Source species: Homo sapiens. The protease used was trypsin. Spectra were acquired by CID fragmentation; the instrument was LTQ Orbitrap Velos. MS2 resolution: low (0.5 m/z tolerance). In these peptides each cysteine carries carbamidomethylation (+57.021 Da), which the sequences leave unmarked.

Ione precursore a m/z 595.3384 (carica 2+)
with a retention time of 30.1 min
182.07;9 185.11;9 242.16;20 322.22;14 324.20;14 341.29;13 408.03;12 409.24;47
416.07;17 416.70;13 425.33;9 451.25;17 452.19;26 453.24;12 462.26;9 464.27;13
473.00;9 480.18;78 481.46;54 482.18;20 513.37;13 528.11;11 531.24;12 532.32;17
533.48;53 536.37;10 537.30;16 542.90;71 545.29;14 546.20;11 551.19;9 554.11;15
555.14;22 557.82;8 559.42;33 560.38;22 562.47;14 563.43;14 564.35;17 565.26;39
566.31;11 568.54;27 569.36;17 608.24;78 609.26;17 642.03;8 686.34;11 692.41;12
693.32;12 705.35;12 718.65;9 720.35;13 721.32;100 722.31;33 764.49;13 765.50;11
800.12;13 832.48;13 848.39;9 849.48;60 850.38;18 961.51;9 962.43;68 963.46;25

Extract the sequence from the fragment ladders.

A precursor at m/z 595.3384 with charge 2+ means a neutral mass of 1188.662 Da.

y ladder, starting at 19.018 for water plus a proton, read from the C-terminus:
y? 185.11: +166.09 = an open gap
y? 322.22: +137.11 = H
y? 409.24: +87.02 = S
y? 480.18: +70.94 = A
y? 608.24: +128.06 = K/Q
y? 721.32: +113.08 = L/I
y? 849.48: +128.16 = K/Q
y? 962.43: +112.95 = L/I
Last y ion to whole peptide (MH+): 227.24 = possibly A + R, or K/Q + V, or L/I + N

Combined: [227.24]L(K/Q)L(K/Q)ASH[166.09]. These steps give only the mass of each gap. Each L may be isoleucine.

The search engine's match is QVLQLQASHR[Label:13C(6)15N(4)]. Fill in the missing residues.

QV accounts for the 227.24 gap (calc. 227.127).
R[Label:13C(6)15N(4)] accounts for the 166.09 gap (calc. 166.109).
Calculated mass 1188.660 Da; observed 1188.662 Da.

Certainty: 99%
Annotated peaks: 185.11 y1, 322.22 y2, 324.20 b3-NH3, 341.29 b3, 409.24 y3, 425.33 y7²⁺, 451.25 b4-H2O, 452.19 b4-NH3, 480.18 y4, 531.24 y9²⁺, 564.35 b5-H2O, 565.26 b5-NH3, 566.31 b5-NH3 iso1, 608.24 y5, 609.26 y5 iso1, 692.41 b6-H2O, 721.32 y6, 722.31 y6 iso1, 849.48 y7, 962.43 y8, 963.46 y8 iso1